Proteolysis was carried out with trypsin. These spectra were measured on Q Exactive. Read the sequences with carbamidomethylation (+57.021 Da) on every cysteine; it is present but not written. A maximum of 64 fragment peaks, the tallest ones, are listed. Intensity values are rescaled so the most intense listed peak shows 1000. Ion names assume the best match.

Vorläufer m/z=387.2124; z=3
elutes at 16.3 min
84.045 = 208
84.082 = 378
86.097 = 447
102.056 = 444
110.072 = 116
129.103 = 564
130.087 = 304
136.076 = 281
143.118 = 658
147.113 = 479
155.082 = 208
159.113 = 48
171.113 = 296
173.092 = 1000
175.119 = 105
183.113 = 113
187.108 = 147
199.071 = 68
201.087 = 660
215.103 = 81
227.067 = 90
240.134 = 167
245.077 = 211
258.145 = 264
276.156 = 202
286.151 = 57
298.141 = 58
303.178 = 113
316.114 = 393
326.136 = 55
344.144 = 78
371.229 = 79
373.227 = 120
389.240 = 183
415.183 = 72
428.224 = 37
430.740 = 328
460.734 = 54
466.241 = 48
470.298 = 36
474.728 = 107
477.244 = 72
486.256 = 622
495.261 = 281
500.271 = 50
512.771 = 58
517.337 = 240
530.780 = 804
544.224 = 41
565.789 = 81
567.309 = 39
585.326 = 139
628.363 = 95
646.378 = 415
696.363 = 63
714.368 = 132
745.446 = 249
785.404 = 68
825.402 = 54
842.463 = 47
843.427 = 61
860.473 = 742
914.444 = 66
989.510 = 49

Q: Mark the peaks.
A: 84.045 imm E-H2O, 84.082 imm K-NH3, 86.097 imm L/I, 102.056 imm E, 129.103 y1-H2O+, 130.087 y1-NH3+, 143.118 a2+, 147.113 y1+, 171.113 b2+, 173.092 int(AE-CO), 187.108 int(DV-CO), 201.087 int(AE), 215.103 int(DV), 227.067 int(ED-H2O), 245.077 int(ED), 258.145 y2-H2O+, 276.156 y2+, 316.114 int(AED), 326.136 int(EDV-H2O), 344.144 int(EDV), 371.229 y3-H2O+, 373.227 y6++, 389.240 y3+, 415.183 b4+, 430.740 y7++, 470.298 int(VEKI), 486.256 y8-H2O++, 495.261 y8++, 500.271 int(EKIE), 517.337 y4+, 530.780 y9++, 628.363 y5-H2O+, 646.378 y5+, 745.446 y6+, 842.463 y7-H2O+, 860.473 y7+, 989.510 y8+

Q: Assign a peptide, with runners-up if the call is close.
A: VAEDVEKIEK (99%)

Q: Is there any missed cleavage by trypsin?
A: It contains 1, located after K7.

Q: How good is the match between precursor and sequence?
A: The computed m/z is 387.2117; the error is therefore +1.9 ppm.

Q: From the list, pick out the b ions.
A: b2 and b4.

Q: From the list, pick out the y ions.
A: y1, y2, y3, y4, y5, y6, y7, y8 and y9.